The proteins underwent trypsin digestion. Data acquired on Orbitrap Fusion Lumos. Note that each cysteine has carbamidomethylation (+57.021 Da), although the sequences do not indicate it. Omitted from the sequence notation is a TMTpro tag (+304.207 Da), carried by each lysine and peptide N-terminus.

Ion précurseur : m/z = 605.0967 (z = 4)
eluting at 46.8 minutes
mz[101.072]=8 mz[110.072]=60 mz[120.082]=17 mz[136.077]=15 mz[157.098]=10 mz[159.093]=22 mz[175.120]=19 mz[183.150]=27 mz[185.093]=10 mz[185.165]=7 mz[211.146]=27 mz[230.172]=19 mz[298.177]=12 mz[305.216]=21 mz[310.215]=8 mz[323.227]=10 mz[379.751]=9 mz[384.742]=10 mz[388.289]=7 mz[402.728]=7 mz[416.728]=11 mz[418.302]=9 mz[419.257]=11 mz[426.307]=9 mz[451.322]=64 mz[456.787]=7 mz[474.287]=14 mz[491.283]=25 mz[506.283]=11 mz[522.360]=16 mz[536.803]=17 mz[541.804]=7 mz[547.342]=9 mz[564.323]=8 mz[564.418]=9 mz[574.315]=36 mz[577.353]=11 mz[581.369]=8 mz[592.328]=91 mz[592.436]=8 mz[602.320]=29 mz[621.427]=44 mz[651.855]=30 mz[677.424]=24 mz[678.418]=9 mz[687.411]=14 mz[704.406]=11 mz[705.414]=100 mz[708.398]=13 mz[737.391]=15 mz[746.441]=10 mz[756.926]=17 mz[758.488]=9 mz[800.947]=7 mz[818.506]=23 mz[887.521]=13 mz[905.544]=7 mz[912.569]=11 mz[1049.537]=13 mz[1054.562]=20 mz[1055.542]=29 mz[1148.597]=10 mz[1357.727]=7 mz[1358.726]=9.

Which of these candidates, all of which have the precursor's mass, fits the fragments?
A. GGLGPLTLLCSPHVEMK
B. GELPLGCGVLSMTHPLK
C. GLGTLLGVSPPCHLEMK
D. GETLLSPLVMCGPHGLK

Candidate D: GETLLSPLVMCGPHGLK. Matching the b and y ions to the spectrum gives 2 for A, 2 for B, 1 for C and 16 for D.

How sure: firm, 99%
Ions assigned: 451.32 y1 +K, 564.42 y2 +L, 621.43 y3 +G, 758.49 y4 +H, 379.75 y4^2, 912.57 y6 +GP, 456.79 y6^2, 536.80 y7^2 +C, 602.32 y8^2 +M, 651.86 y9^2 +V, 708.40 y10^2 +L, 756.93 y11^2 +P, 491.28 b2 +GE, 592.33 b3 +T, 705.41 b4 +L, 818.51 b5 +L, 905.54 b6 +S, 574.32 b3-18, 687.41 b4-18, 887.52 b6-18, 564.32 a3, 677.42 a4, 157.10 internal SP-28, 183.15 internal PL-28, 185.09 internal SP, 211.15 internal PL, 298.18 internal LSP, 310.22 internal PLV, 110.07 imm. H, 305.22 cleaved tag